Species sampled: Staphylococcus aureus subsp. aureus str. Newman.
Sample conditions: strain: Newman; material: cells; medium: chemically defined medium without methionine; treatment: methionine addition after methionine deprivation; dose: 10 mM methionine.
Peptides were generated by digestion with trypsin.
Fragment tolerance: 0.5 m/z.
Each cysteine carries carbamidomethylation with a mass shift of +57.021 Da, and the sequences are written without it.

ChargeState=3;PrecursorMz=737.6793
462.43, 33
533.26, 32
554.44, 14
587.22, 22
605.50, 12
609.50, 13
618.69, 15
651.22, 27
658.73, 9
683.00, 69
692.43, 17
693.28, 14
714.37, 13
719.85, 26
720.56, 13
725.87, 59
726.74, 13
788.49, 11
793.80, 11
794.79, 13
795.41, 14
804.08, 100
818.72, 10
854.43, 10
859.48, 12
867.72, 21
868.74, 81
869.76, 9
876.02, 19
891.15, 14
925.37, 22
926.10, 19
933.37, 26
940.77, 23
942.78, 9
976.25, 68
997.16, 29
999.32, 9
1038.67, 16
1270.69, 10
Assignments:
533.26,y5
795.41,y7 +DF
462.43,y8(2+) +K
554.44,y10(2+) +AI
618.69,y11(2+) +Q
683.00,y12(2+) +E
804.08,y14(2+) +EI
925.37,y16(2+) +NE
651.22,y17(3+) +T
933.37,b16(2+)
609.50,y11-18(2+)
587.22,b5-18
859.48,b15-18(2+) or y15-18(2+)
868.74,y15(2+) or b15(2+)
976.25,y17(2+) or b8
First choice: EMTNEEIEQAIKDFGEATR (99%)
Modified residues: none | Elemental formula: C92H147N25O36S | Calculated mass: 2210.0161 Da | Mass error: -0.0 ppm | Intensity explained: 57% | Cleavages seen: 10 of 18 | Protein: NADH-dependent flavin oxidoreductase (NWMN_0826, A0A0H3KBS1) | Position in protein: 143-161 | Organism: Staphylococcus aureus | Precursor neutral mass: 2210.016 Da